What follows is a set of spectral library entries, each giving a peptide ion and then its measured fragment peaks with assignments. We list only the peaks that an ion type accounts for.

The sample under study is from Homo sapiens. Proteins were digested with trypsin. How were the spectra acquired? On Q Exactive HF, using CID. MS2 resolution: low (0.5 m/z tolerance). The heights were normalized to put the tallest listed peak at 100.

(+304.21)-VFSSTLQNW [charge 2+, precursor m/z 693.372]
(319.20, 17%) (y2)
(404.27, 12%) (b1)
(429.19, 7%) (y3-18)
(447.17, 13%) (y3)
(551.32, 9%) (b2)
(560.35, 8%) (y4)
(638.45, 6%) (b3)
(684.70, 100%) (precursor-18^2)
(826.43, 14%) (b5)
(939.51, 42%) (b6)
(940.49, 7%) (b6+i)
(982.49, 8%) (y8)
(1067.58, 45%) (b7)
(1068.67, 8%) (b7+i)
(1181.68, 5%) (b8)
Match confidence: 0.99

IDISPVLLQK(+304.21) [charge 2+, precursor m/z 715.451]
(411.25, 5%) (b4-18)
(429.29, 10%) (b4)
(451.36, 73%) (y1)
(452.38, 6%) (y1+i)
(501.41, 94%) (y6^2)
(544.96, 30%) (y7^2)
(561.41, 7%) (y2-18)
(562.43, 21%) (y2-17)
(579.40, 100%) (y2)
(580.36, 11%) (y2+i)
(601.43, 10%) (y8^2)
(607.32, 9%) (b6-18)
(625.37, 30%) (b6)
(626.33, 5%) (b6+i)
(692.47, 70%) (y3)
(693.48, 18%) (y3+i)
(706.59, 41%) (precursor-18^2)
(720.44, 7%) (b7-18)
(738.42, 37%) (b7)
(739.48, 8%) (b7+i)
(805.52, 44%) (y4)
(806.52, 8%) (y4+i)
(833.51, 8%) (b8-18)
(851.50, 51%) (b8)
(852.46, 10%) (b8+i)
(904.59, 5%) (y5)
(961.53, 6%) (b9-18)
(979.54, 37%) (b9)
(980.51, 8%) (b9+i)
(1001.65, 49%) (y6)
(1002.61, 10%) (y6+i)
(1088.64, 7%) (y7)
Match confidence: 0.99

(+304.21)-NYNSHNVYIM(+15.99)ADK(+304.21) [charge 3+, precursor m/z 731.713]
(434.32, 7%) (y1-17)
(451.33, 41%) (y1)
(460.84, 14%) (b5^2)
(517.90, 90%) (b6^2)
(566.38, 40%) (y2)
(567.29, 100%) (b7^2)
(637.35, 45%) (y3)
(638.31, 9%) (y3+i)
(648.96, 98%) (b8^2)
(705.56, 80%) (b9^2)
(778.80, 35%) (b10^2)
(783.40, 12%) (b4)
(784.42, 59%) (y4)
(785.43, 14%) (y4+i)
(814.50, 31%) (b11^2)
(872.04, 31%) (b12^2)
(897.49, 35%) (y5)
(898.53, 7%) (y5+i)
(920.50, 12%) (b5)
(1060.56, 45%) (y6)
(1061.48, 10%) (y6+i)
(1133.56, 7%) (b7)
(1159.61, 11%) (y7)
Match confidence: 0.99

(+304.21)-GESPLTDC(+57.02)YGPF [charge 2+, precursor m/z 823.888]
(263.13, 39%) (y2)
(320.19, 49%) (y3)
(483.21, 13%) (y4)
(578.29, 41%) (b3)
(758.33, 38%) (y6)
(788.50, 60%) (b5)
(789.41, 12%) (b5+i)
(814.96, 73%) (precursor-18^2)
(859.31, 42%) (y7)
(889.48, 38%) (b6)
(890.46, 13%) (b6+i)
(1004.47, 30%) (b7)
(1069.45, 40%) (y9)
(1070.46, 16%) (y9+i)
(1164.51, 36%) (b8)
(1165.42, 16%) (b8+i)
(1327.60, 91%) (b9)
(1328.63, 31%) (b9+i)
(1384.66, 100%) (b10)
(1385.60, 27%) (b10+i)
Match confidence: 0.99

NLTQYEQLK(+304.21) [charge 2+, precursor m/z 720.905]
(451.32, 100%) (y1)
(452.27, 8%) (y1+i)
(457.29, 5%) (b4)
(556.97, 9%) (y6^2)
(564.37, 40%) (y2)
(565.37, 6%) (y2+i)
(603.24, 6%) (b5-17)
(607.39, 33%) (y7^2)
(620.29, 15%) (b5)
(675.39, 6%) (y3-17)
(692.48, 27%) (y3)
(693.56, 6%) (y3+i)
(712.11, 68%) (precursor-18^2)
(732.28, 6%) (b6-17)
(749.30, 10%) (b6)
(821.51, 31%) (y4)
(822.52, 6%) (y4+i)
(860.39, 6%) (b7-17)
(877.40, 16%) (b7)
(878.29, 5%) (b7+i)
(972.48, 9%) (b8-18)
(973.45, 21%) (b8-17)
(974.49, 6%) (b8-17+i)
(984.55, 40%) (y5)
(985.58, 6%) (y5+i)
(990.46, 44%) (b8)
(991.47, 10%) (b8+i)
(1112.62, 11%) (y6)
(1213.72, 5%) (y7)
Match confidence: 0.99

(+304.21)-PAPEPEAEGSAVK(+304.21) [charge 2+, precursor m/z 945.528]
(445.37, 23%) (a2)
(451.28, 61%) (y1)
(473.31, 71%) (b2)
(474.31, 7%) (b2+i)
(550.40, 14%) (y2)
(596.35, 4%) (y9^2)
(621.46, 11%) (y3)
(671.36, 15%) (a4)
(699.38, 90%) (b4)
(700.24, 16%) (b4+i)
(708.47, 10%) (y4)
(765.43, 34%) (y5)
(766.35, 8%) (y5+i)
(876.53, 4%) (y6-18)
(894.52, 20%) (y6)
(895.50, 5%) (y6+i)
(925.47, 28%) (b6)
(926.43, 5%) (b6+i)
(936.53, 20%) (precursor-18^2)
(965.55, 30%) (y7)
(966.56, 5%) (y7+i)
(996.48, 19%) (b7)
(1125.57, 33%) (b8)
(1126.55, 7%) (b8+i)
(1173.64, 4%) (y9-18)
(1182.63, 8%) (b9)
(1191.65, 100%) (y9)
(1192.62, 23%) (y9+i)
(1251.60, 6%) (b10-18)
(1269.57, 8%) (b10)
(1322.63, 5%) (b11-18)
(1340.64, 18%) (b11)
(1399.75, 4%) (y11-18)
(1417.76, 90%) (y11)
(1418.75, 31%) (y11+i)
(1439.76, 49%) (b12)
(1440.84, 14%) (b12+i)
(1488.73, 6%) (y12)
Match confidence: 0.99